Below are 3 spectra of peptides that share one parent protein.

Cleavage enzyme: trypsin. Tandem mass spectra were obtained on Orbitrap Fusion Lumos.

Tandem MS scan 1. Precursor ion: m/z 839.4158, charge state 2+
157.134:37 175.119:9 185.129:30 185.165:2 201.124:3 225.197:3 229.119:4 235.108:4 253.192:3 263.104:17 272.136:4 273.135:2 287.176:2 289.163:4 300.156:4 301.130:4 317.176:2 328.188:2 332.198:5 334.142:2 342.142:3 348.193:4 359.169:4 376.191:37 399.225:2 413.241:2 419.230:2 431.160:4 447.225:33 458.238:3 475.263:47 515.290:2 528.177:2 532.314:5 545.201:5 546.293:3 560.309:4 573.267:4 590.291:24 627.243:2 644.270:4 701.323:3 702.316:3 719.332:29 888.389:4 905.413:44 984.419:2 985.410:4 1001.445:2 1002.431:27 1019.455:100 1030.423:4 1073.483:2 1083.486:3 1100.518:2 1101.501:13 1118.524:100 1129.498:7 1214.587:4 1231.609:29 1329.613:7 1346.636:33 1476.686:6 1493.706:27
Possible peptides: {"AIFDIVNWEDVSNR": "99%"}
Fragment ions: y9 1118.524; y8 1019.455; y4 475.263; y7 905.413; a2 157.134; y3 376.191; b4 447.225; y11 1346.636; b2 185.129; y10 1231.609; y6 719.332; y8-NH3 1002.431; y12 1493.706; y5 590.291; internal FD 263.104; y9-NH3 1101.501; y1 175.119; y11-NH3 1329.613; y12-NH3 1476.686; internal NWED 545.201; b3 332.198; a5 532.314; b5 560.309; internal NW 301.130; y3-NH3 359.169; y2-NH3 272.136; y7-NH3 888.389; internal WED 431.160; y10-NH3 1214.587; internal FD-CO 235.108; y5-NH3 573.267; internal DI 229.119; y2 289.163; internal DI-CO 201.124; y4-NH3 458.238; y6-H2O 701.323; internal NW-CO 273.135; y9-H2O 1100.518; internal DIV 328.188; y8-H2O 1001.445; a4 419.230

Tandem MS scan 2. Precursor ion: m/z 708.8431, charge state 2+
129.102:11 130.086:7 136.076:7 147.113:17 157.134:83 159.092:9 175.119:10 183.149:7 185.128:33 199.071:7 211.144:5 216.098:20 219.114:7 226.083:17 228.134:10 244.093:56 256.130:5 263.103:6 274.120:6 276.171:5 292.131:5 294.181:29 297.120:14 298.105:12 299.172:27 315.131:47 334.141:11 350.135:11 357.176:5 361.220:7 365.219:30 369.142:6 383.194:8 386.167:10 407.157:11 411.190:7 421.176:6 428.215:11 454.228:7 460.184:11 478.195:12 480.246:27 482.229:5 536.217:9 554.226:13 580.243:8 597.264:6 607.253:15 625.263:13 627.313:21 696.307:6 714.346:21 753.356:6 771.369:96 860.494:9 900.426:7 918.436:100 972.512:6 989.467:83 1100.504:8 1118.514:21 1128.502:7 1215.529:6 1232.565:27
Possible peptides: {"AINEAFGSFDAFK": "99%"}
Fragment ions: y8 918.436; y7 771.369; a2 157.134; y9 989.467; internal NE 244.093; internal NEA 315.131; b2 185.128; y3 365.219; y2 294.181; y4 480.246; b3 299.172; y11 1232.565; y10 1118.514; y5 627.313; y6 714.346; internal NE-CO 216.098; y1 147.113; internal NE-H2O 226.083; internal NEA-H2O 297.120; internal FDA 334.141; internal GSFD 407.157; y1-H2O 129.102; b4 428.215; internal SFD 350.135; internal IN 228.134; y10-H2O 1100.504; y8-H2O 900.426; b4-NH3 411.190; y1-NH3 130.086; internal AF 219.114; y11-NH3 1215.529; internal FD 263.103; y7-H2O 753.356; internal FGS-H2O 274.120; internal FGS 292.131; b5-NH3 482.229; internal INE 357.176; y2-H2O 276.171

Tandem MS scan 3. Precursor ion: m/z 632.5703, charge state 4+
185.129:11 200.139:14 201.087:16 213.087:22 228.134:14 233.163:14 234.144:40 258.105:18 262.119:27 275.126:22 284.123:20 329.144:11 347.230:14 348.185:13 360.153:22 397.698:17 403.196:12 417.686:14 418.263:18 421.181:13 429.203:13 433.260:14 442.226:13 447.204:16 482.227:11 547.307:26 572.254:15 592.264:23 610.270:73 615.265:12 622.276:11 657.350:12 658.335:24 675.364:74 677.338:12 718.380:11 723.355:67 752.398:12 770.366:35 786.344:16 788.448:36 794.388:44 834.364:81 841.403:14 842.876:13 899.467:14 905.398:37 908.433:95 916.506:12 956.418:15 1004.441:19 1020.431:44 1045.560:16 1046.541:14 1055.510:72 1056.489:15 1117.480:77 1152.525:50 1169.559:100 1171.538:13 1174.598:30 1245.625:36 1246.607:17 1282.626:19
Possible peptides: {"HHATYIANFNIAEEQLQEAISK": "99%"}
Fragment ions: b10 1169.559; b8 908.433; y6 675.364; b5 610.270; b9 1055.510; b6 723.355; b10-NH3 1152.525; b7 794.388; y2 234.144; y7 788.448; y11 1245.625; y10 1174.598; internal NF 262.119; y5 547.307; y6-NH3 658.335; b5-H2O 592.264; b2 275.126; b11 1282.626; internal EQ 258.105; y4 418.263; b7²⁺ 397.698; b4 447.204; y9 1045.560; internal AE 201.087; internal NI-CO 200.139; internal NI 228.134; y3 347.230; y8-NH3 899.467; b4-H2O 429.203; internal LQEA 442.226; y6-H2O 657.350; y8 916.506; b12²⁺ 677.338; internal IA 185.129; internal QEA 329.144

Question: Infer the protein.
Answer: Superoxide dismutase (g.24688, A0A1B6FT12, Cuerna arida).

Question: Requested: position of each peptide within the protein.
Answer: HHATYIANFNIAEEQLQEAISK (50-71), AINEAFGSFDAFK (115-127), AIFDIVNWEDVSNR (198-211).

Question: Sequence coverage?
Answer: Residue count: 49 covered of 217 total (23%).